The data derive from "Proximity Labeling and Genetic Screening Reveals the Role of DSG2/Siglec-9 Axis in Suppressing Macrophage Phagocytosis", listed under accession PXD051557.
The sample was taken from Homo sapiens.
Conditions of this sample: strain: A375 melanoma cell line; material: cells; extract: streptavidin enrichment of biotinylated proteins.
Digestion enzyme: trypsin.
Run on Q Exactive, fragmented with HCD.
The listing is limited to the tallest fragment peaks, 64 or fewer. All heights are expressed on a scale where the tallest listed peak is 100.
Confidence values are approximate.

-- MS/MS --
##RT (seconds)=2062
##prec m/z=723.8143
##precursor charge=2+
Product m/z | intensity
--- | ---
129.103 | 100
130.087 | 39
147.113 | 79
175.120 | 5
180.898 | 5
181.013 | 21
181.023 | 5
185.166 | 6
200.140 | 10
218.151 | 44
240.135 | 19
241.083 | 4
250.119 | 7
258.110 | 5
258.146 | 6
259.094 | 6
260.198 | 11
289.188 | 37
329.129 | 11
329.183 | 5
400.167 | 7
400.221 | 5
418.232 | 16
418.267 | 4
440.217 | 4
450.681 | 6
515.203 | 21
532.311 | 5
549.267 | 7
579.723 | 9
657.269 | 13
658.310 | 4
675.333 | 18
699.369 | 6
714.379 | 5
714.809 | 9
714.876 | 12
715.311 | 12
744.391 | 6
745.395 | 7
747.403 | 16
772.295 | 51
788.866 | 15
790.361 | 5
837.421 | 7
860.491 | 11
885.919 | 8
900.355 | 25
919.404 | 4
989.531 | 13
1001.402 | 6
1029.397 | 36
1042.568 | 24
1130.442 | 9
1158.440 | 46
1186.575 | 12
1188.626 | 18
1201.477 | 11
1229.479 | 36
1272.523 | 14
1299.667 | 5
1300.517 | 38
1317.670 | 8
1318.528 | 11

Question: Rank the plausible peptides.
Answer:
#1 (-17.03)-QMREEDQEEAAK - 99%

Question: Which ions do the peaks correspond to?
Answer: 129.103 -> y1-H2O | 130.087 -> y1-NH3 | 147.113 -> y1 | 200.140 -> y2-H2O | 218.151 -> y2 | 241.083 -> int EE-H2O | 258.110 -> int QE | 259.094 -> int EE | 289.188 -> y3 | 400.221 -> y4-H2O | 418.232 -> y4 | 450.681 -> b7^2 | 515.203 -> b8^2 | 579.723 -> b9^2 | 657.269 -> b5 | 658.310 -> y6-NH3 | 675.333 -> y6 | 714.809 -> precursor-H2O^2 | 715.311 -> precursor-H2O^2+i | 772.295 -> b6 | 790.361 -> y7 | 900.355 -> b7 | 919.404 -> y8 | 1001.402 -> a8 | 1029.397 -> b8 | 1130.442 -> a9 | 1158.440 -> b9 | 1201.477 -> a10 | 1229.479 -> b10 | 1272.523 -> a11 | 1300.517 -> b11

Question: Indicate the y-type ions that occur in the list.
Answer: y1, y2, y3, y4, y6, y7 and y8.

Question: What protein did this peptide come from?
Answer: Ribosome biogenesis regulatory protein homolog (RRS1, Q15050), residues 291 to 302.